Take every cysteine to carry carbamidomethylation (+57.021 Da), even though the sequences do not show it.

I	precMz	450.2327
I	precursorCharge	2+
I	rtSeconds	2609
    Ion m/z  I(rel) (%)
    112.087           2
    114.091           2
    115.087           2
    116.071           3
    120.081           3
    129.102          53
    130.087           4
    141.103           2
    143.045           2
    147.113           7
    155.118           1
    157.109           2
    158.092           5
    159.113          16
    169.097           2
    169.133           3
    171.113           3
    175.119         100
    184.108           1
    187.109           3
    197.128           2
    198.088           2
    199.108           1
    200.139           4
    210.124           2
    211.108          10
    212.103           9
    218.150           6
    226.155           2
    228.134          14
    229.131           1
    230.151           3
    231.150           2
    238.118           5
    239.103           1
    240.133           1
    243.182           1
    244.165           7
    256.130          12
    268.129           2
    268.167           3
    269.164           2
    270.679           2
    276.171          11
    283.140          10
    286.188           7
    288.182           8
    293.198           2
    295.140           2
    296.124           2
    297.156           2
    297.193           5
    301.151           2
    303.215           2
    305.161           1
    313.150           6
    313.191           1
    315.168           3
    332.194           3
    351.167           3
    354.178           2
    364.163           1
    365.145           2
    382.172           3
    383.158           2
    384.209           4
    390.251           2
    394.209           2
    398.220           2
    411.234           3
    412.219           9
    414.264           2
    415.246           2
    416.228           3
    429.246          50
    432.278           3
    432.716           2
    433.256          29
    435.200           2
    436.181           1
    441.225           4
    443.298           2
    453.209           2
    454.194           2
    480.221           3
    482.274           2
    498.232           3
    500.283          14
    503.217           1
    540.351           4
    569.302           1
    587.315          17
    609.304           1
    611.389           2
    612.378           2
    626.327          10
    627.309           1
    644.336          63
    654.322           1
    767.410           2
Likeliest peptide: (fo)-NIGSAPNAK, 70%
Peak labels: y7+ = 644.336, y1-H2O+ = 129.102, y4+ = 429.246, y6+ = 587.315, a2+ = 228.134, y5+ = 500.283, b2+ = 256.130, y7-H2O+ = 626.327, int(APN) = 283.140, y4-NH3+ = 412.219, y1+ = 147.113, y2+ = 218.150, b3+ = 313.150, b2-H2O+ = 238.118, y1-NH3+ = 130.087, prec-H2O++ = 441.225, y2-H2O+ = 200.139, y3+ = 332.194, y4-H2O+ = 411.234, b4-H2O+ = 382.172, y3-NH3+ = 315.168, b5-H2O+ = 453.209, b3-H2O+ = 295.140, b1+ = 143.045, b3-NH3+ = 296.124, b4-NH3+ = 383.158, b5-NH3+ = 454.194, int(APNA) = 354.178, y7-NH3+ = 627.309, b2-NH3+ = 239.103, y6-H2O+ = 569.302

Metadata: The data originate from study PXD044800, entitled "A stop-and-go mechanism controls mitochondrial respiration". organism=Saccharomyces cerevisiae. Recorded for this sample: material: mitochondria. For digestion, trypsin was used. Instrument used: Orbitrap Exploris 480.